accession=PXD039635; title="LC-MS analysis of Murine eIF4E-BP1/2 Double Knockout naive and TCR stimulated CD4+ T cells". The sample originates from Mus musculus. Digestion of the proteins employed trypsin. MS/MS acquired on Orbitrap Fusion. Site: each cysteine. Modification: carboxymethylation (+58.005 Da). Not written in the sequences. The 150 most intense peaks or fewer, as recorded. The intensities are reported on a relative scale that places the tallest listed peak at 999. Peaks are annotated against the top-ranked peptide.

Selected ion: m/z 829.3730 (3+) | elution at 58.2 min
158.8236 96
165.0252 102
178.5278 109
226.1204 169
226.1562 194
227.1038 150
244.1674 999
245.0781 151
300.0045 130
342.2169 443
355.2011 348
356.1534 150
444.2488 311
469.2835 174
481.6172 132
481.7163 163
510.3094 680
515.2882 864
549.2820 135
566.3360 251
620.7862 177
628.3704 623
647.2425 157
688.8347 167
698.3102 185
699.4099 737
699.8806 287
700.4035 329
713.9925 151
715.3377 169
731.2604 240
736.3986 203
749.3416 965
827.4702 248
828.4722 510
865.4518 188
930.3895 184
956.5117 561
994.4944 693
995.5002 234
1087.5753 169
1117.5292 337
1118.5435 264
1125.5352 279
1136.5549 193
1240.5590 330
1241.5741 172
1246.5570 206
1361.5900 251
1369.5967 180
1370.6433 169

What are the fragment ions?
{"244.17": "y2", "444.25": "y4", "515.29": "y5", "628.37": "y6", "699.41": "y7", "827.47": "y8", "956.51": "y9", "1117.53": "y10", "1246.56": "y11", "1361.59": "y12", "342.22": "b4", "510.31": "b6", "736.40": "b8", "865.45": "b9", "994.49": "b10", "1125.54": "b11", "1240.56": "b12", "620.79": "b12++", "1369.60": "b13", "226.16": "y2-H2O", "355.20": "y3-H2O", "227.10": "internal PE", "245.08": "internal DE", "731.26": "internal PEEEMD", "995.50": "b10 iso1"}

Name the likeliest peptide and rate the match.
KAAAPAPEEEMDECEQALAAEPK - confident, 99%

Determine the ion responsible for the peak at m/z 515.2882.
Ion: y5. m/z: 515.2882. Corresponds to the last 5 residues (AAEPK), charge 1+.